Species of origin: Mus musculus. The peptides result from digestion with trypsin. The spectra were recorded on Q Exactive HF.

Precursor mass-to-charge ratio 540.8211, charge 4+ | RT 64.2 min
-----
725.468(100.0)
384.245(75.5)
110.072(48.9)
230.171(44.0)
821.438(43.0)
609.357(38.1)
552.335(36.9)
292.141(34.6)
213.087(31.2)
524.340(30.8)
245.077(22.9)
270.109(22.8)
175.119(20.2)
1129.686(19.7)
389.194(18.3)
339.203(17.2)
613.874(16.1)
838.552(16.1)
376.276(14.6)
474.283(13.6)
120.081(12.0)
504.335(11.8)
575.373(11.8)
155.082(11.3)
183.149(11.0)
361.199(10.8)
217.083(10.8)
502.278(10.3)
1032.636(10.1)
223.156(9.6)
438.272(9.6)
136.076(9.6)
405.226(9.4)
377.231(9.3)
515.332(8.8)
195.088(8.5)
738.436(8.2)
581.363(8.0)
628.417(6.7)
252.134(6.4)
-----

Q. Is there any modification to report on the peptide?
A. Yes, it carries a TMT 6/10/11-plex tag on the N-terminus.

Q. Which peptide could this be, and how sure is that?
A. [TMT6plex]-PGPAGPDLPPGHIPIQVIR - 0.99

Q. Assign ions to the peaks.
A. 175.119 y1 | 515.332 y4 | 628.417 y5 | 725.468 y6 | 838.552 y7 | 1032.636 y9 | 1129.686 y10 | 377.231 y10(3+) | 613.874 y11(2+) | 384.245 b2 | 552.335 b4 | 609.357 b5 | 821.438 b7 | 524.340 a4 | 581.363 a5 | 155.082 int. GP | 195.088 int. GH | 213.087 int. PD | 252.134 int. PPG | 270.109 int. GPD | 292.141 int. PGH | 339.203 int. PIQ | 389.194 int. PPGH | 405.226 int. PGHI | 438.272 int. PIQV | 502.278 int. PPGHI | 110.072 immonium H | 230.171 cleaved tag

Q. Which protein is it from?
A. BAG family molecular chaperone regulator 3 (Bag3, Q9JLV1), residues 330 to 348.

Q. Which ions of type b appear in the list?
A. b2, b4, b5 and b7.

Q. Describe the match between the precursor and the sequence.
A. From the calculated m/z, 540.8177, an error of +6.2 ppm follows.

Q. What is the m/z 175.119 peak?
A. The peak at m/z 175.119 is the ion y1, which here means the last residue (R), charge 1+.